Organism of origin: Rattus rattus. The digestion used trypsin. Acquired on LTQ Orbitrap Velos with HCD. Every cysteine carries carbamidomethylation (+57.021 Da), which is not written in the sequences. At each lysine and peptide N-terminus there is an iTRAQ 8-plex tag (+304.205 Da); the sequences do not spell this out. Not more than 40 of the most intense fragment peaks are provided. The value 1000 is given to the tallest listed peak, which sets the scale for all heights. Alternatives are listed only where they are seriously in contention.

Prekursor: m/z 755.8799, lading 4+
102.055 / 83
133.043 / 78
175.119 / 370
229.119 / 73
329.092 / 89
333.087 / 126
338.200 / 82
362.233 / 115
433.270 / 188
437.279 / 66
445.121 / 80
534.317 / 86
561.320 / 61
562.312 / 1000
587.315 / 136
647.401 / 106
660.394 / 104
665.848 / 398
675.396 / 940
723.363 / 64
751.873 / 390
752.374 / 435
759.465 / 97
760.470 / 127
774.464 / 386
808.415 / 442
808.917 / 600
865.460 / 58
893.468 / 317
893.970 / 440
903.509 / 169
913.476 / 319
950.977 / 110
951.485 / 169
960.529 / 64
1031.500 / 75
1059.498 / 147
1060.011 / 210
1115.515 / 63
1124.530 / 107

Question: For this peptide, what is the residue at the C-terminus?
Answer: The residue is arginine (R).

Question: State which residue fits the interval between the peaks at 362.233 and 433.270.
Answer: Between the peaks lies a gap of 71.037, matching alanine (A), for which the residue mass is 71.037.

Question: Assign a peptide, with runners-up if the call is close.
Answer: GAELVEGCDGILGDNFRPTQPLSDR
Posterior probability: 0.99
Alternative assignments: nothing close

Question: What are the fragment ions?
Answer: immonium E = 102.06; immonium C(cam) = 133.04; y1 = 175.12; int VE = 229.12; int GCD = 333.09; b1 = 362.23; b2 = 433.27; a3 = 534.32; b3 = 562.31; y5 = 587.32; a4 = 647.40; y11++ = 665.85; b4 = 675.40; y12++ = 723.36; y13++ = 751.87; y13++ M+1 = 752.37; b5 = 774.46; y14++ = 808.42; y14++ M+1 = 808.92; y16++ = 893.47; y16++ M+1 = 893.97; b6 = 903.51; y8 = 913.48; y17++ = 950.98; y17++ M+1 = 951.49; b7 = 960.53; y19++ = 1059.50; y19++ M+1 = 1060.01; y20-NH3++ = 1115.52

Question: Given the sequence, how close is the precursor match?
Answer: The calculated m/z equals 755.8817; accordingly, the error equals -2.4 ppm.